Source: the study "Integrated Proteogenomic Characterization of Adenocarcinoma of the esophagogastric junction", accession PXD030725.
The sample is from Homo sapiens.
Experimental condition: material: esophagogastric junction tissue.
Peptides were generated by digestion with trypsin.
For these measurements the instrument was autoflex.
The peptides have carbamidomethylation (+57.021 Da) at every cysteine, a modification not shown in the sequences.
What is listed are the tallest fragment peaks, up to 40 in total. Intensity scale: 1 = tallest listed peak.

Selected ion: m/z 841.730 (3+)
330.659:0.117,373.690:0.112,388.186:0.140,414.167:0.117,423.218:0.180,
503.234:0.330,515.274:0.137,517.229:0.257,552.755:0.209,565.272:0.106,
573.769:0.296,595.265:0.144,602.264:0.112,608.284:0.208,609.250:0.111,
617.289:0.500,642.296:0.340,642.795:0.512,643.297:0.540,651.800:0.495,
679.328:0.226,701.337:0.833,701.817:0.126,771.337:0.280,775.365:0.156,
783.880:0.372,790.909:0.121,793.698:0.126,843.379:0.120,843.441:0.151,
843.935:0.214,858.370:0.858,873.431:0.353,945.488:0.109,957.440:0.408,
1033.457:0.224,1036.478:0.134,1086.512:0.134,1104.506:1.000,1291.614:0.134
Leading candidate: GHLTHNNVCLSSVFVSEDGHWK, 0.90
PTMs: only the fixed ones
Formula: C110H163N33O34S
From protein: Protein-associating with the carboxyl-terminal domain of ezrin (SCYL3, Q8IZE3)
Taxon: Homo sapiens
Precursor neutral mass: 2522.168 Da
Peak identities: {"y5": 642.296, "y6": 771.337, "y7": 858.370, "y8": 957.440, "y9": 1104.506, "y9 2+": 552.755, "b6 2+": 330.659, "b8": 873.431, "b9": 1033.457, "b9 2+": 517.229, "b10 2+": 573.769, "b11 2+": 617.289, "b14 2+": 783.880, "b6-NH3": 643.297, "b11-H2O 2+": 608.284, "b12-H2O 2+": 651.800, "b13-H2O 2+": 701.337, "b13-NH3 2+": 701.817, "b14-NH3 2+": 775.365}